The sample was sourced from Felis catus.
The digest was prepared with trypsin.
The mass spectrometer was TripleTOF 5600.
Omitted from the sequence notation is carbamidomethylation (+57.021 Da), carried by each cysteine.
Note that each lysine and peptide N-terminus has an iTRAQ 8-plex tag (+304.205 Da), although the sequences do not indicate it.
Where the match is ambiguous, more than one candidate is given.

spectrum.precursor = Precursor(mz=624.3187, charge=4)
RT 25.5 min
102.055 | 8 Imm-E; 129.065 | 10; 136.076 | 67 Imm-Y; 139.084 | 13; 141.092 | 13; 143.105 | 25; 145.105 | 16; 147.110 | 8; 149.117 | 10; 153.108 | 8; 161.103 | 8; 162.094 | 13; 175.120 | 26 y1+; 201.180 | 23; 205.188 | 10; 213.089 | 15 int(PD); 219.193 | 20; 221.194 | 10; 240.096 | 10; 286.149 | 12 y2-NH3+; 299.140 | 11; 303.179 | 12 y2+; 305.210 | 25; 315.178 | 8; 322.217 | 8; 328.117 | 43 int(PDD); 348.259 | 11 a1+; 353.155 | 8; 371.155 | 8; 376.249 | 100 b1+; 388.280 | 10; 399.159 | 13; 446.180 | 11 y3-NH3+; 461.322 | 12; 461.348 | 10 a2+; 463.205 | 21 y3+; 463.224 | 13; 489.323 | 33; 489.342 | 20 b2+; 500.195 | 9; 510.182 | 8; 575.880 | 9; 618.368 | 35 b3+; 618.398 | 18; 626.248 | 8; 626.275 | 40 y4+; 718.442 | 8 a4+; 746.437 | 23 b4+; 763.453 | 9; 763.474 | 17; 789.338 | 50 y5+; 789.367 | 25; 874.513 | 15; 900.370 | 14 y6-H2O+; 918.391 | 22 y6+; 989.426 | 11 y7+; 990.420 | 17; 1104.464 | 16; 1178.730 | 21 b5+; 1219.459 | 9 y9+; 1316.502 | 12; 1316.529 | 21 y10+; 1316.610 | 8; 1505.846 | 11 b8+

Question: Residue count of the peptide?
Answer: Peptide length = 15 residues.

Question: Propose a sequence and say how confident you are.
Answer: ALEQKPDDAEYYCQR, probability 99%

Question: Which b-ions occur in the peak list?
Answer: b1, b2, b3, b4, b5 and b8.

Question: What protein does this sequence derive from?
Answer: SGT1 homolog, MIS12 kinetochore complex assembly cochaperone (SUGT1, A0ABI7YR46), residues 37 to 51.

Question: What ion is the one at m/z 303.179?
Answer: The peak at m/z 303.179 is y2+: the last 2 residues (QR), charge 1+.

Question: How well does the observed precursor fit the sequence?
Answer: We calculate m/z 624.3178, so the error is +1.5 ppm.